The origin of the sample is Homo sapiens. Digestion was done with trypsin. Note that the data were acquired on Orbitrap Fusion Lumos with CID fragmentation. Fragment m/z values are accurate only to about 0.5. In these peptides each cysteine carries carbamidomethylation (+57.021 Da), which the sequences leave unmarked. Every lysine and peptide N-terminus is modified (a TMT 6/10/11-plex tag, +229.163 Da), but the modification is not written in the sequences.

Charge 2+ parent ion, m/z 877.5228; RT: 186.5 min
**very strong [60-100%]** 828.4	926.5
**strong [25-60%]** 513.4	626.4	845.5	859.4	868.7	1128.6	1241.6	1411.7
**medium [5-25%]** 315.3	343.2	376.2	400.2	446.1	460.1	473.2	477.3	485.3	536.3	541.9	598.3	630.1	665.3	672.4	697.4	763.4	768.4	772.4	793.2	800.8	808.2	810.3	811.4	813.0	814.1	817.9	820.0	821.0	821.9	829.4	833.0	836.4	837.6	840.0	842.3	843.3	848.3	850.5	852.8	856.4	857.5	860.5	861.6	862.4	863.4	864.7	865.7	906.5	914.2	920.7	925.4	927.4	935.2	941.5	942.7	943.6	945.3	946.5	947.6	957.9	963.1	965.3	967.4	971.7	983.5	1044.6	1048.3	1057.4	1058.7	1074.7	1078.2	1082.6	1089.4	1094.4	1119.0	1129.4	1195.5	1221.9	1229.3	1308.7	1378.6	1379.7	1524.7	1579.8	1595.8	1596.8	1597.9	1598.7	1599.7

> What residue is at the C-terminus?
Arginine, symbol R.

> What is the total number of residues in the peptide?
Peptide length = 15 residues.

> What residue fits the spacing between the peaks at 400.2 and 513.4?
Taking the difference yields 113.2, in agreement with leucine or isoleucine (L/I), residue mass 113.1.

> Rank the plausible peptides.
1. LGILANDGVLLAAER (prob. 99%)

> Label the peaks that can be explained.
a1 = 315.3 | b1 = 343.2 | b2 = 400.2 | y4 = 446.1 | a3 = 485.3 | b3 = 513.4 | a4 = 598.3 | b4 = 626.4 | y6 = 672.4 | b5 = 697.4 | y8-H2O = 810.3 | b6 or y8-NH3 = 811.4 | y8 = 828.4 | y8 isotope = 829.4 | parent-H2O²⁺ = 868.7 | y9-H2O = 925.4 | b7 = 926.5 | b7 isotope = 927.4 | y9 = 943.6 | b8 = 983.5 | y10 = 1057.4 | b9 = 1082.6 | y11 = 1128.6 | y11 isotope = 1129.4 | b10 = 1195.5 | y12 = 1241.6 | b11 = 1308.7 | b12 = 1379.7 | y14 = 1411.7 | b14 = 1579.8

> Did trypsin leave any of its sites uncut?
None present.

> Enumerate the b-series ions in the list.
b1, b2, b3, b4, b5, b7, b8, b9, b10, b11, b12 and b14.

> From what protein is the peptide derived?
Proteasome subunit alpha type-4 (PSMA4, P25789), residues 35 to 49.

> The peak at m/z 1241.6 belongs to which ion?
At m/z 1241.6: y12, corresponding to the last 12 residues (LANDGVLLAAER), charge 1+.